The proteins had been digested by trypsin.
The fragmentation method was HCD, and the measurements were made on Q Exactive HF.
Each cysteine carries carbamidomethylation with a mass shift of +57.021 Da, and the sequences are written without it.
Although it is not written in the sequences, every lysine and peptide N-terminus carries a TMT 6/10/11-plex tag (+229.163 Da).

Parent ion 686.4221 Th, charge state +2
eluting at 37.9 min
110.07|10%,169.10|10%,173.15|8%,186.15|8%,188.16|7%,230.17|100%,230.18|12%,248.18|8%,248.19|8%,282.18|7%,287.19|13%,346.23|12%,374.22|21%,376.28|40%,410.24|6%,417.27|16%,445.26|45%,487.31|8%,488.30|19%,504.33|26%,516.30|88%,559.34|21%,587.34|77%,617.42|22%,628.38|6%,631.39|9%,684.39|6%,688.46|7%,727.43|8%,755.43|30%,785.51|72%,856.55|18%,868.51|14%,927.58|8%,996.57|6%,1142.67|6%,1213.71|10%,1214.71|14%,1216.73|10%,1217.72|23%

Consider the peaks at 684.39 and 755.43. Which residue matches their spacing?
Gap 71.04: alanine (A), residue mass 71.04.

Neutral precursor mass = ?
It is 1370.830 Da, since (m/z − 1.00728) × 2 gives that value.

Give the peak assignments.
y1 +K	376.28
y2 +Q	504.33
y3 +L	617.42
y4 +A	688.46
y5 +P	785.51
y6 +A	856.55
y7 +A	927.58
b1 +G	287.19
b2 +S	374.22
b3 +A	445.26
b4 +A	516.30
b5 +A	587.34
b6 +P	684.39
b7 +A	755.43
b8 +L	868.51
b9 +Q	996.57
y2-NH3	487.31
a2	346.23
a3	417.27
a4	488.30
a5	559.34
a7	727.43
internal AP	169.10
internal PAL	282.18
internal PALQ	410.24
intact tag	230.17

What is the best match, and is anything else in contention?
1. GSAAAPALQK, near certain